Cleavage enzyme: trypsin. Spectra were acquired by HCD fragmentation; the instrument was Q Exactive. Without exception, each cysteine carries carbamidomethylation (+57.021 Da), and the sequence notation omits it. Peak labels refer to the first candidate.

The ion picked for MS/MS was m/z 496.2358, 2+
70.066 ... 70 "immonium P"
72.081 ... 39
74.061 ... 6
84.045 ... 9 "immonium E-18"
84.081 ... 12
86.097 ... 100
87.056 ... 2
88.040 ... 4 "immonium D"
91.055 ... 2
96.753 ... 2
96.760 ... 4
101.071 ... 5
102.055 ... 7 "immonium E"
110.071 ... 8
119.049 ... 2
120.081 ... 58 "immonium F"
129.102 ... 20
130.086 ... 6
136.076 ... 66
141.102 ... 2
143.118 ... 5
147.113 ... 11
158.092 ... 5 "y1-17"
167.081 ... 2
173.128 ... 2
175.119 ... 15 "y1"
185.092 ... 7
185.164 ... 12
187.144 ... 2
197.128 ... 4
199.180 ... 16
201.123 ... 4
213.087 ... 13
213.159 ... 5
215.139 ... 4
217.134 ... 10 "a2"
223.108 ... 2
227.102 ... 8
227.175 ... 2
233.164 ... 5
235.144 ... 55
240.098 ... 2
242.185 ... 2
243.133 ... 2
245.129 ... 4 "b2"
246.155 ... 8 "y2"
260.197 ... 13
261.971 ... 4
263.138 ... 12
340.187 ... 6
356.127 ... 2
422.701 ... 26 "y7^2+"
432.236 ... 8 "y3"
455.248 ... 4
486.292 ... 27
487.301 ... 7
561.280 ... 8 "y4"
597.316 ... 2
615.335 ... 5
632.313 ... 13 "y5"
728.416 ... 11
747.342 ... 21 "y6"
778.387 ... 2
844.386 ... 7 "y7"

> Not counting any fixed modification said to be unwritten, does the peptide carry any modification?
Negative.

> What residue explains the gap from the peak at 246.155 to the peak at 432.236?
Between the peaks lies a gap of 186.081, matching tryptophan (W), for which the residue mass is 186.079.

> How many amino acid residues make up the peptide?
Its length is 8 residues.

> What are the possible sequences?
* FPDAEWAR 99%

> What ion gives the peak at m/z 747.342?
m/z 747.342 is y6: the last 6 residues (DAEWAR), charge 1+.

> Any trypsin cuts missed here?
No site was missed.

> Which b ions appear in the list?
b2.

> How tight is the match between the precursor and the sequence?
By calculation the m/z is 496.2352, which means an error of +1.1 ppm.